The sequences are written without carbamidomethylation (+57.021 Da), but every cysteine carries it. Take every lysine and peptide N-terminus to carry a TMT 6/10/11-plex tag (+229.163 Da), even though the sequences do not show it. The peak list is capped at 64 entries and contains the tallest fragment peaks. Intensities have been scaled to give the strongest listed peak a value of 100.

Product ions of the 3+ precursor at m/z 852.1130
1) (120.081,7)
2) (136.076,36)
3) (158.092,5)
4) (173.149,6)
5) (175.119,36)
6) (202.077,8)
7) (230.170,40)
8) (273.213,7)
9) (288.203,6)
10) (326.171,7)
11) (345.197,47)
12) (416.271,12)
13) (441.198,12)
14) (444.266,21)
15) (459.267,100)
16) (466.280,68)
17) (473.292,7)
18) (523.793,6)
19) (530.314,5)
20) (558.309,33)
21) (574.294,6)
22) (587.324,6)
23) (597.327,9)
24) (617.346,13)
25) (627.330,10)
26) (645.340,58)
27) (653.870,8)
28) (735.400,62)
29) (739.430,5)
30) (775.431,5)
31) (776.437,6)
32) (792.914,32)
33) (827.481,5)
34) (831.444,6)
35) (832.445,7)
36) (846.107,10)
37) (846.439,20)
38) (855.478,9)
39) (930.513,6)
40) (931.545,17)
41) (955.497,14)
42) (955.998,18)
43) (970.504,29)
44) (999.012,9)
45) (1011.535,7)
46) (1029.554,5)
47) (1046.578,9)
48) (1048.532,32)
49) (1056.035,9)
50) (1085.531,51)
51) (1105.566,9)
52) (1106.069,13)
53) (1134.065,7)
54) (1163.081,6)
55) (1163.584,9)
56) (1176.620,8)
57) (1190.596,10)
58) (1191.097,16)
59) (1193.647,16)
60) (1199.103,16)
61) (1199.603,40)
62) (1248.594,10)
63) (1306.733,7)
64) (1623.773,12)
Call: DVNSPIDDYLFDKDGNLR
Certainty: secure
Modified residues: only the fixed ones; Elemental formula: C107[13C]8H178N26[15N]2O37; Calculated monoisotopic mass: 2553.3117 Da; Matched intensity: 85%; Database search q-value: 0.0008; Neutral mass: 2553.317 Da; Order not fixed by the main ion series: P5-I6, G15-N16
Marked peaks:
1) (120.081,7) (imm. F)
2) (136.076,36) (imm. Y)
3) (158.092,5) (y1-NH3)
4) (173.149,6) (?)
5) (175.119,36) (y1)
6) (202.077,8) (?)
7) (230.170,40) (whole tag)
8) (273.213,7) (?)
9) (288.203,6) (y2)
10) (326.171,7) (int. PID)
11) (345.197,47) (b1)
12) (416.271,12) (a2)
13) (441.198,12) (int. PIDD)
14) (444.266,21) (b2)
15) (459.267,100) (y4)
16) (466.280,68) (y6²⁺)
17) (473.292,7) (int. DK)
18) (523.793,6) (y7²⁺)
19) (530.314,5) (a3)
20) (558.309,33) (b3)
21) (574.294,6) (y5)
22) (587.324,6) (?)
23) (597.327,9) (y8²⁺)
24) (617.346,13) (a4)
25) (627.330,10) (b4-H2O)
26) (645.340,58) (b4)
27) (653.870,8) (y9²⁺)
28) (735.400,62) (y10²⁺)
29) (739.430,5) (?)
30) (775.431,5) (?)
31) (776.437,6) (?)
32) (792.914,32) (y11²⁺)
33) (827.481,5) (a6)
34) (831.444,6) (?)
35) (832.445,7) (?)
36) (846.107,10) (prec-H2O³⁺)
37) (846.439,20) (prec-NH3³⁺)
38) (855.478,9) (b6)
39) (930.513,6) (?)
40) (931.545,17) (y6)
41) (955.497,14) (y14²⁺)
42) (955.998,18) (y14²⁺ 13C)
43) (970.504,29) (b7)
44) (999.012,9) (y15²⁺)
45) (1011.535,7) (?)
46) (1029.554,5) (y7-NH3)
47) (1046.578,9) (y7)
48) (1048.532,32) (b14²⁺)
49) (1056.035,9) (y16²⁺)
50) (1085.531,51) (b8)
51) (1105.566,9) (y17²⁺)
52) (1106.069,13) (y17²⁺ 13C)
53) (1134.065,7) (b16²⁺)
54) (1163.081,6) (?)
55) (1163.584,9) (?)
56) (1176.620,8) (y8-NH3)
57) (1190.596,10) (?)
58) (1191.097,16) (?)
59) (1193.647,16) (y8)
60) (1199.103,16) (?)
61) (1199.603,40) (?)
62) (1248.594,10) (b9)
63) (1306.733,7) (y9)
64) (1623.773,12) (b12)

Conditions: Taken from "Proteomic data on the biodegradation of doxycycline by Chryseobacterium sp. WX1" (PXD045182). Sampled organism(s): Chryseobacterium sp. P567. Sample details: strain: WX1; material: cells; time: 24 h; medium: doxycycline degradation medium. The peptides result from digestion with trypsin. Recorded with HCD fragmentation (instrument: Orbitrap Exploris 480).